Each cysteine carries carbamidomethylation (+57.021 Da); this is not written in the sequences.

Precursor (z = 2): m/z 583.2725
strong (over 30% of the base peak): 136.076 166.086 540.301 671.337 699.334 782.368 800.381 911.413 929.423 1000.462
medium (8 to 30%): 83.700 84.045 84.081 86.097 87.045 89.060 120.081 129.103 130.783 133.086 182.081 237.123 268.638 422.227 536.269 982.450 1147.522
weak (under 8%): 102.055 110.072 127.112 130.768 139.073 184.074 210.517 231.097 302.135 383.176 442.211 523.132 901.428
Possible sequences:
- RQHNYTEAF [0.99]
Mods: none
Elemental formula: C51H72N16O16
Theoretical neutral mass: 1164.5312 Da
Precursor mass error: -0.7 ppm
Bond coverage: 6 of 8
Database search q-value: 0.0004
Protein's organism: Homo sapiens
Order not shown by the fragments: R1-H3
Peak labels:
mz,ion
166.086,y1
237.123,y2
422.227,b3
536.269,b4
268.638,b4^2+
699.334,b5
800.381,b6
929.423,b7
1000.462,b8
782.368,b6-H2O
911.413,b7-H2O
982.450,b8-H2O
671.337,a5
901.428,a7
231.097,internal TE
302.135,internal TEA
84.045,imm E-H2O
102.055,imm E
110.072,imm H
120.081,imm F
136.076,imm Y

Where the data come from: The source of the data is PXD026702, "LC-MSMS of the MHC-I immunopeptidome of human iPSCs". The sample comes from Homo sapiens. Sample conditions: strain: Fibro-iPSC; material: cells; treatment: interferon gamma; dose: 40 ng/mL; time: 72 hours; extract: MHC class I immunoprecipitation (W6/32). The peptides went into the measurement without being digested by a protease. MS used: Q Exactive HF.